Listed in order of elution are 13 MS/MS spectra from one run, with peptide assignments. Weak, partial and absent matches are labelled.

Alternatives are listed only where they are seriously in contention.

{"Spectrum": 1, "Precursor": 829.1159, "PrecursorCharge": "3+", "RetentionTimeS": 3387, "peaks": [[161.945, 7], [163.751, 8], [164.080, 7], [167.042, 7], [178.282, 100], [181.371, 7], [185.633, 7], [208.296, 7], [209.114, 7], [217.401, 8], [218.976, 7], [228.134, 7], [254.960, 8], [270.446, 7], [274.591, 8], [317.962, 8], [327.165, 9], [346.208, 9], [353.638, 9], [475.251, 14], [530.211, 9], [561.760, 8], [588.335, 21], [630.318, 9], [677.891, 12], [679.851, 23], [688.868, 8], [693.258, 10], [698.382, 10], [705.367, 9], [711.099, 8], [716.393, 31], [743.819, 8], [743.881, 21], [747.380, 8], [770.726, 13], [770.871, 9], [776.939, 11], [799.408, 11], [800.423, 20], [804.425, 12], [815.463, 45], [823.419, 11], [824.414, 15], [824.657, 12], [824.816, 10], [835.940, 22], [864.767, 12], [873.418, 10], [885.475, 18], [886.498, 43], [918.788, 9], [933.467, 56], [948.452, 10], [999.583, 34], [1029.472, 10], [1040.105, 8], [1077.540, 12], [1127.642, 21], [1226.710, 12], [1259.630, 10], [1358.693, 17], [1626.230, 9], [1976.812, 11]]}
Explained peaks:
346.208 y3
475.251 y4
588.335 y5
716.393 y6
815.463 y7
886.498 y8
999.583 y9
1127.642 y10
1226.710 y11
677.891 y12^2
776.939 y14^2
804.425 b7
933.467 b8
1259.630 b11
630.318 b11^2
1358.693 b12
679.851 b12^2
743.881 b13^2
800.423 b14^2
835.940 b15^2
885.475 b16^2
698.382 y6-H2O
228.134 NL internal
327.165 PTQ internal
Best candidate: KVGYENLEPTQVQLAVQIEQAK
Confidence: 99%

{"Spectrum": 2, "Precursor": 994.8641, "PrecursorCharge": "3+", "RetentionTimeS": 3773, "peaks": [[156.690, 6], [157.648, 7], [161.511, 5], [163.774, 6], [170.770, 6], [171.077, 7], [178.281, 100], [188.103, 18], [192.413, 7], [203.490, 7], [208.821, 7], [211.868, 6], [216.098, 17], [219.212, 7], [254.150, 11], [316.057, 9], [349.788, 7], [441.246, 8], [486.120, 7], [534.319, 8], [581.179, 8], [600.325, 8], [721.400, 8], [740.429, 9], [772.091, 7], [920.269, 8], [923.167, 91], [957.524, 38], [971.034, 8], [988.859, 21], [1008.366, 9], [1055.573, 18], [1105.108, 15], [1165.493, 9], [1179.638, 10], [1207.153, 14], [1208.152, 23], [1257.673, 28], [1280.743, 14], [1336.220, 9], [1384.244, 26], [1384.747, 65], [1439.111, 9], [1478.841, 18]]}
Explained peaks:
957.524 y9
1280.743 y12
1478.841 y14
1055.573 y22^2
1105.108 y23^2
1207.153 y25^2
1257.673 y26^2
1384.244 y29^2
923.167 y29^3
216.098 b2
188.103 a2
988.859 precursor-H2O^3
254.150 PGV internal
1384.747 y29^2 M+1
Best candidate: NTPGVTGFVGSAGSGSKPTPLLPGEAETILK
Confidence: 90%

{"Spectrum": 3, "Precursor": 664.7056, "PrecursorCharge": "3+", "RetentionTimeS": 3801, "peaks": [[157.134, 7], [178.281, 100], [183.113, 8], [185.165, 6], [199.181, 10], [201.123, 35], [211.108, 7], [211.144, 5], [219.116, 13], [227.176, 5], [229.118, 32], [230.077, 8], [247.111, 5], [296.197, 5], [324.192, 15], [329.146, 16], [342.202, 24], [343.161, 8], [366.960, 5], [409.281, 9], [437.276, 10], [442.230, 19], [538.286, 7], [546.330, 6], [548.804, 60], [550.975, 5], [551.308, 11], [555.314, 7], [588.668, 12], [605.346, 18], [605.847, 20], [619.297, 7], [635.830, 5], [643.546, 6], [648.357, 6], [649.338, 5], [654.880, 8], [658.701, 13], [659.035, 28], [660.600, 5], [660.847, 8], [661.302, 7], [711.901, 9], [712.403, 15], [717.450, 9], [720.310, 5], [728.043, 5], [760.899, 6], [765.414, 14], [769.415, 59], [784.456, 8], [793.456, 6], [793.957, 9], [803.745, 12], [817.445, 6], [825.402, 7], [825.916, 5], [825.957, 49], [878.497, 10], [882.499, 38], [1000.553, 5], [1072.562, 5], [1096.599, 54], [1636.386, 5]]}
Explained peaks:
648.357 y6
1096.599 y10
548.804 y10^2
605.346 y11^2
654.880 y12^2
711.901 y13^2
769.415 y14^2
825.957 y15^2
550.975 y15^3
882.499 y16^2
588.668 y16^3
229.118 b2
342.202 b3
760.899 y14-NH3^2
817.445 y15-NH3^2
211.108 b2-H2O
324.192 b3-H2O
437.276 b4-H2O
765.414 b7-H2O
878.497 b8-H2O
201.123 a2
658.701 precursor-H2O^3
659.035 precursor-NH3^3
199.181 II-CO internal
211.144 IP internal
227.176 II internal
230.077 DN internal
329.146 DNV internal
343.161 IDN internal
442.230 IDNV internal
605.847 y11^2 M+1
712.403 y13^2 M+1
Best candidate: EVIIDNVIPTHLESLTAK
Confidence: 90%

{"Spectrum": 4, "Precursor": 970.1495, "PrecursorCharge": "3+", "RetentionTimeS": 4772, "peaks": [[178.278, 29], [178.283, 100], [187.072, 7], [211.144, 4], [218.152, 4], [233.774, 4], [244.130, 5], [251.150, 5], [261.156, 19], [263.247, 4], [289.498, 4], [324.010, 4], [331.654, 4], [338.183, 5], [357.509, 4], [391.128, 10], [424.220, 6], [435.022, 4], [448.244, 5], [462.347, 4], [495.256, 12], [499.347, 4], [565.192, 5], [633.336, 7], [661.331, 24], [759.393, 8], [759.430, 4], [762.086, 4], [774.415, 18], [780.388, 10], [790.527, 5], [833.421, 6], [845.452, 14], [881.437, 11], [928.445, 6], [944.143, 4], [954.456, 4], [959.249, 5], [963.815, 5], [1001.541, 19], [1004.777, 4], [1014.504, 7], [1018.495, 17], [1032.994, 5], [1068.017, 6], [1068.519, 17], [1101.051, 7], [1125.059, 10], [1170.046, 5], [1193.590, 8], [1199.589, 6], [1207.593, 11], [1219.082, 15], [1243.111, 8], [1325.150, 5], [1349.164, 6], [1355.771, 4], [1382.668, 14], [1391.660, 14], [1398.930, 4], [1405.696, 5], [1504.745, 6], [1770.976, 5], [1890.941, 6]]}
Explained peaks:
261.156 y2
424.220 y3
495.256 y4
780.388 y7
881.437 y8
1018.495 y9
759.393 y13^2
954.456 y16^2
1068.017 y19^2
661.331 b6
774.415 b7
845.452 b8
1001.541 b10
1391.660 b13
1504.745 b14
1890.941 b17
1014.504 b18^2
1207.593 b22^2
1243.111 b23^2
244.130 y2-NH3
633.336 a6
391.128 C[+71.0371]TD internal
Best candidate: [-17.0265]-QIGELHLAGVC[+71.0371]TDIC[+71.0371]VLHTAVDAYNK
Confidence: 90%

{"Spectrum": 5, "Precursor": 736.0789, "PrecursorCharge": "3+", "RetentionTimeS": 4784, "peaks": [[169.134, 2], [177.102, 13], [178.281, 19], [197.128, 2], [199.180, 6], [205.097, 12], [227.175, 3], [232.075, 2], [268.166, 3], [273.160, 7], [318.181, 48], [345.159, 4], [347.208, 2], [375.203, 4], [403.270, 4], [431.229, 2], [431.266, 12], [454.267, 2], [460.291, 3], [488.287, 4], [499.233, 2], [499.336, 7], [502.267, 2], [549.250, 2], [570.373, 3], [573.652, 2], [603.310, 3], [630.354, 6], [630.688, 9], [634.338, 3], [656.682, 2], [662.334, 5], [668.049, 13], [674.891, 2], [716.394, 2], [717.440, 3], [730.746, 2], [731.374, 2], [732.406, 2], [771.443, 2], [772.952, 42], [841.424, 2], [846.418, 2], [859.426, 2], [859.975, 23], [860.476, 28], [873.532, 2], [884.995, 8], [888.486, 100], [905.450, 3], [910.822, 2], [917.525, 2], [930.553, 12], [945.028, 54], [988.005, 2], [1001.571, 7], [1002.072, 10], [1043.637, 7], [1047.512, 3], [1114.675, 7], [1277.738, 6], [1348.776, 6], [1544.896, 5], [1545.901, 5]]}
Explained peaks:
499.336 y4
570.373 y5
717.440 y6
873.532 y8
930.553 y9
1043.637 y10
1114.675 y11
1277.738 y12
1348.776 y13
674.891 y13^2
1544.896 y15
772.952 y15^2
859.975 y16^2
888.486 y17^2
945.028 y18^2
630.354 y18^3
1001.571 y19^2
668.049 y19^3
205.097 b2
318.181 b3
431.266 b4
488.287 b5
662.334 b6
177.102 a2
403.270 a4
460.291 a5
634.338 a6
169.134 PV-CO internal
197.128 PV internal
199.180 II-CO internal
227.175 II internal
232.075 GC[+71.0371] internal
268.166 PVA internal
345.159 IGC[+71.0371] internal
375.203 VGFA internal
431.229 PVAY internal
502.267 PVAYA internal
630.688 y18^3 M+1
860.476 y16^2 M+1
1002.072 y19^2 M+1
1545.901 y15 M+1
Best candidate: GFIIGC[+71.0371]PVAYALGVGFAPVRK
Confidence: 90%

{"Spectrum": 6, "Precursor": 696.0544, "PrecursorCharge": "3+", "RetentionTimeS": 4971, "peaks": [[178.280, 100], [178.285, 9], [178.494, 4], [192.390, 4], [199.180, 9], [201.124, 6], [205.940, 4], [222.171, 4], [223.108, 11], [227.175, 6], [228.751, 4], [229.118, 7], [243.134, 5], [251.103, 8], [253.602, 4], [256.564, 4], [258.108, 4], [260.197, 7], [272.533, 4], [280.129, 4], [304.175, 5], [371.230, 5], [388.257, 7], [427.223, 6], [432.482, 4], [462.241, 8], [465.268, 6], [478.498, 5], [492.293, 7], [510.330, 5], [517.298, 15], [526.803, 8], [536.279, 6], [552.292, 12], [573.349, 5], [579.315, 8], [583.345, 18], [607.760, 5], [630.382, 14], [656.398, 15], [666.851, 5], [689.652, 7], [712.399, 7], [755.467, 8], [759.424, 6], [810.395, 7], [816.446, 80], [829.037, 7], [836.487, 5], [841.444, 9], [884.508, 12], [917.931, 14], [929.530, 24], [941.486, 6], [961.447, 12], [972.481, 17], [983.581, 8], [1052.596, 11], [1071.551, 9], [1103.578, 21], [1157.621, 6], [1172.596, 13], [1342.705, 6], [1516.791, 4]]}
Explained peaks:
260.197 y2
388.257 y3
517.298 y4
630.382 y5
759.424 y6
816.446 y7
929.530 y8
465.268 y8^2
1103.578 y9
552.292 y9^2
227.175 b2
656.398 b6
755.467 b7
884.508 b8
983.581 b9
1157.621 b10
371.230 y3-NH3
199.180 a2
Best candidate: ILSQTIVEVC[+71.0371]LGEIEQIK
Confidence: 90%

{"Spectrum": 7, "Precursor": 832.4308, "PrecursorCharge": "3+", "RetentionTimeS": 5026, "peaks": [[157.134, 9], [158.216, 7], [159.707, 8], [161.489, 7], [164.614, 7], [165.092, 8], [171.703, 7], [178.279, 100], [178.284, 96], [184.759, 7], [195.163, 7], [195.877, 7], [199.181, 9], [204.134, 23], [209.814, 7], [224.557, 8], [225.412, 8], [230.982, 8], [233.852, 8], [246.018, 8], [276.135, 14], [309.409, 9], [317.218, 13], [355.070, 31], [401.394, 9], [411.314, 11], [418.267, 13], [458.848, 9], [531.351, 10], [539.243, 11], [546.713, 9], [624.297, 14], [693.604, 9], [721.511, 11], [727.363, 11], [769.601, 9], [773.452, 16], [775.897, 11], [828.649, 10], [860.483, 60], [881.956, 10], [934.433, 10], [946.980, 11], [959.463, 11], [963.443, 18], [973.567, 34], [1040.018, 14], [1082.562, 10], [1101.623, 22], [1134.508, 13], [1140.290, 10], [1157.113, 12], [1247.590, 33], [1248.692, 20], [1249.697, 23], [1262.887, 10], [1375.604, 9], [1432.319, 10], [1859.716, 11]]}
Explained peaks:
204.134 y2
317.218 y3
418.267 y4
531.351 y5
773.452 y7
860.483 y8
973.567 y9
1101.623 y10
1248.692 y11
963.443 b10
1134.508 b12
1247.590 b13
1249.697 y11 M+1
Best candidate: GIYGEGSEAVGNIFQISNQITLGK
Confidence: 90%

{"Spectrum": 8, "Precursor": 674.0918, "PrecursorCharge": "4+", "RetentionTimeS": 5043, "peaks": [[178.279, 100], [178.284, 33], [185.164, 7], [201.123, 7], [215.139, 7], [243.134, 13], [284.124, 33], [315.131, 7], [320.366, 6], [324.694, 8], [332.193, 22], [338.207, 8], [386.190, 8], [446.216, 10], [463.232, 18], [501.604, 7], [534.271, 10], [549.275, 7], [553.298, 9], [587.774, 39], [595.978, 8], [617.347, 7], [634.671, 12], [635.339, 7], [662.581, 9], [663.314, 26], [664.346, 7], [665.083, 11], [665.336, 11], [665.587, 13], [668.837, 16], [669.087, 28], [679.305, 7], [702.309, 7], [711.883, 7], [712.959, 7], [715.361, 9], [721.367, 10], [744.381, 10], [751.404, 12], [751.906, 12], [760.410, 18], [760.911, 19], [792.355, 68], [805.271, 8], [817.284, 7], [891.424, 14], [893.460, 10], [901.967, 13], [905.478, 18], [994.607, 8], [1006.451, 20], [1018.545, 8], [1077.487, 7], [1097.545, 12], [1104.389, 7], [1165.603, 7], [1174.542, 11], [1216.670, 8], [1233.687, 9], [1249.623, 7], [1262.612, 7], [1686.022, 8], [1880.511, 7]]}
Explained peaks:
332.193 y3
463.232 y4
534.271 y5
663.314 y6
792.355 y7
891.424 y8
446.216 y8^2
1006.451 y9
1077.487 y10
1174.542 y11
587.774 y11^2
243.134 b2
1233.687 b11
617.347 b11^2
760.410 b14^2
901.967 b17^2
338.207 b3-H2O
553.298 b5-H2O
751.404 b14-H2O^2
893.460 b17-NH3^2
215.139 a2
284.124 PAD internal
751.906 b14-H2O^2 M+1
760.911 b14^2 M+1
Best candidate: ELLNTLADHLLANTPADVEEAMGQK
Confidence: 90%

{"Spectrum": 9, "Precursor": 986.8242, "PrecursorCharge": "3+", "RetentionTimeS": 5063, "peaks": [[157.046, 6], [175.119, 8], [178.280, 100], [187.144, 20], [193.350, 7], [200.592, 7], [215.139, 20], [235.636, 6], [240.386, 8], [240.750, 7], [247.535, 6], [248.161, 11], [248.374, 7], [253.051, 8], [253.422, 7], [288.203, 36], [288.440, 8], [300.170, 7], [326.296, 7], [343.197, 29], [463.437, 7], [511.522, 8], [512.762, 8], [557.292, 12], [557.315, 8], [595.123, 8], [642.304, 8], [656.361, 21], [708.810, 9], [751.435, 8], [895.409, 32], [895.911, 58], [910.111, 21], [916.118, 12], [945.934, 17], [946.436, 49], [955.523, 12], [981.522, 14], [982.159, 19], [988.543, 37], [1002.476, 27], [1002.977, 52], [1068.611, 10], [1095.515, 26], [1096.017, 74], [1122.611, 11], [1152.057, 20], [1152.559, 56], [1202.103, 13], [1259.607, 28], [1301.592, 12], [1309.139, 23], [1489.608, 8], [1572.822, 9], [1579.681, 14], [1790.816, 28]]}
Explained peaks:
175.119 y1
288.203 y2
1301.592 y11
708.810 y12^2
1579.681 y13
895.409 y15^2
945.934 y16^2
1002.476 y17^2
1095.515 y18^2
1152.057 y19^2
215.139 b2
343.197 b3
557.292 b5
656.361 b6
955.523 b8
1068.611 b9
751.435 b7-H2O
187.144 a2
895.911 y15^2 M+1
1002.977 y17^2 M+1
Best candidate: TLQVDVLWLTPIYDSPQHDNGYDIR
Confidence: 99%

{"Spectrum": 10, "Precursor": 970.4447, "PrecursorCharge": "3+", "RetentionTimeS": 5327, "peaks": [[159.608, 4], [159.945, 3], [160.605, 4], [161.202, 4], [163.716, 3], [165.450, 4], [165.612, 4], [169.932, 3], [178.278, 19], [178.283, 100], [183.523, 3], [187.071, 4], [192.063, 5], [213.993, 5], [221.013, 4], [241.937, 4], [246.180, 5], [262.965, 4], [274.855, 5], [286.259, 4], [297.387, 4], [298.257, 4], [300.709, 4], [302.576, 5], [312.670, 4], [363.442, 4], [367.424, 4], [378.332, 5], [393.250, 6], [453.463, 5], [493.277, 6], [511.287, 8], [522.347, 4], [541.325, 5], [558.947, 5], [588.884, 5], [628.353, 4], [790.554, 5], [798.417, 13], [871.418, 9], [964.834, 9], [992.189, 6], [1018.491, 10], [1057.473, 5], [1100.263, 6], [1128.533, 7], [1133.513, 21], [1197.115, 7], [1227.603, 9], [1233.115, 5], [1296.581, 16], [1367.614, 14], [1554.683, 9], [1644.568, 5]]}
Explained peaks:
246.180 y2
393.250 y3
871.418 y7
1018.491 y8
1133.513 y9
1296.581 y10
1367.614 y11
511.287 b6
798.417 b8
1128.533 b11
1227.603 b12
493.277 b6-H2O
Best candidate: AGPATIC[+71.0371]ISQDVEGEAYDFDESFFVK
Confidence: 90%

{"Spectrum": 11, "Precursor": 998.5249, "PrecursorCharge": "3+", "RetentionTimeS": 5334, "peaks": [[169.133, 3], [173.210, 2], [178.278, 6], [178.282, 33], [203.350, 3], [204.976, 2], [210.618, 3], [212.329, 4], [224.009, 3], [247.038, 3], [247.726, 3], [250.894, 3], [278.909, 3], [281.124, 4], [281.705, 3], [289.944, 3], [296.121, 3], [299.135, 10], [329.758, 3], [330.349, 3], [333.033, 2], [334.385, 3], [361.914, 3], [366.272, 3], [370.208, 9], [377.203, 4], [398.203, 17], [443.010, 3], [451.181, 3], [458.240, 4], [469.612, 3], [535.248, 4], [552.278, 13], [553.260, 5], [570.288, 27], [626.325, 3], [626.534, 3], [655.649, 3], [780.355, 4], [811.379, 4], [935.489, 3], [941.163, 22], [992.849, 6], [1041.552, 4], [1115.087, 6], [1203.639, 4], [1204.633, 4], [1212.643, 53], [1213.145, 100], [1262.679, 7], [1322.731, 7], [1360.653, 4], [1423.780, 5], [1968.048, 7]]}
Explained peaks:
377.203 y3
1322.731 y12
1423.780 y13
1212.643 y22^2
941.163 y26^3
570.288 b6
1203.639 y22-H2O^2
552.278 b6-H2O
553.260 b6-NH3
992.849 precursor-NH3^3
281.124 PSN-H2O internal
299.135 PSN internal
398.203 PSNV internal
458.240 PVFN internal
1213.145 y22^2 M+1
Best candidate: TAPSNVPVFNPAFDITPHDLISGIITEK
Confidence: 60%

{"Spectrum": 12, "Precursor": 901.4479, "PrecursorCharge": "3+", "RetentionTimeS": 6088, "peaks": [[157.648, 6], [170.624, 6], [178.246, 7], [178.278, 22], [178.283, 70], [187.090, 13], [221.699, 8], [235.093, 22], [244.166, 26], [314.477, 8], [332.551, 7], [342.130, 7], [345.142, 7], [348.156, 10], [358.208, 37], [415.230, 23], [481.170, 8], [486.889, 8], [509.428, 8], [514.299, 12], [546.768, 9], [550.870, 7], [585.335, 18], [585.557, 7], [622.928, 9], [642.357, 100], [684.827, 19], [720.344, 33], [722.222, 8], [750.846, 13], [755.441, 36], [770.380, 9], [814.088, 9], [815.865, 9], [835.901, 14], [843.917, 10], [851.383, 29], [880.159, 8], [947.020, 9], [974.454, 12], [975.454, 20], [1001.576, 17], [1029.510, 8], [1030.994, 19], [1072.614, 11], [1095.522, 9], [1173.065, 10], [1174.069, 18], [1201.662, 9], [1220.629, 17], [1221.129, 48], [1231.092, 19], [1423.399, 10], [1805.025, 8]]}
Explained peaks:
244.166 y2
358.208 y3
415.230 y4
514.299 y5
585.335 y6
642.357 y7
755.441 y8
1001.576 y10
1072.614 y11
1201.662 y12
1220.629 y23^2
814.088 y23^3
815.865 b14^2
851.383 b15^2
974.454 b17^2
1030.994 b18^2
1173.065 b22^2
342.130 b3-H2O
235.093 a2
348.156 FEA internal
1221.129 y23^2 M+1
Best candidate: MMPEDGIHTLTQFEAVFLGAVGNPK
Confidence: 90%

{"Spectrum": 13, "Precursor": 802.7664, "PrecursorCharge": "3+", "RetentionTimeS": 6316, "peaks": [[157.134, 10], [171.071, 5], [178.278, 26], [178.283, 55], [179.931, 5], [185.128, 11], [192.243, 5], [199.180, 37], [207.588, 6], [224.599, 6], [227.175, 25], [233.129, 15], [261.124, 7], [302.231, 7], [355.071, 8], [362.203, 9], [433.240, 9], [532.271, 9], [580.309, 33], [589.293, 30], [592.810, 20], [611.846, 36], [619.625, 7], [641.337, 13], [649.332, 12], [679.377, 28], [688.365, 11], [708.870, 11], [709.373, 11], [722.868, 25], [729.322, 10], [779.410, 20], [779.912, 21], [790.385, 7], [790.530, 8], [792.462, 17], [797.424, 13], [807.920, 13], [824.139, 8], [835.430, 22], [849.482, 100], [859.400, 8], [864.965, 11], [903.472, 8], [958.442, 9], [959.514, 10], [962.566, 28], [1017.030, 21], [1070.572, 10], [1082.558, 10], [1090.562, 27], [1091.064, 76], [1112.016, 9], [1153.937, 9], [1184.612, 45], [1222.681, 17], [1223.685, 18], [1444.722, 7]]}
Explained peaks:
362.203 y3
433.240 y4
580.309 y5
679.377 y6
792.462 y7
849.482 y8
962.566 y9
1222.681 y11
611.846 y11^2
959.514 y17^2
1017.030 y18^2
1090.562 y19^2
227.175 b2
1070.572 b9
1184.612 b10
592.810 b10^2
641.337 b11^2
1444.722 b12
722.868 b12^2
779.410 b13^2
807.920 b14^2
199.180 a2
233.129 PY-CO internal
261.124 PY internal
779.912 b13^2 M+1
1223.685 y11 M+1
Best candidate: LLFDIMSHLNPYLGIVFANTK
Confidence: 99%

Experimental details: Taxon: Bacillus subtilis subsp. subtilis str. 168. The sample: strain: 168; material: cells, soluble proteome; treatment: in-cell crosslinking with DSSO; extract: crosslinked peptides enriched by cation exchange and size exclusion chromatography. Peptides were produced with trypsin as the protease. The measurements were made on Orbitrap Fusion Lumos.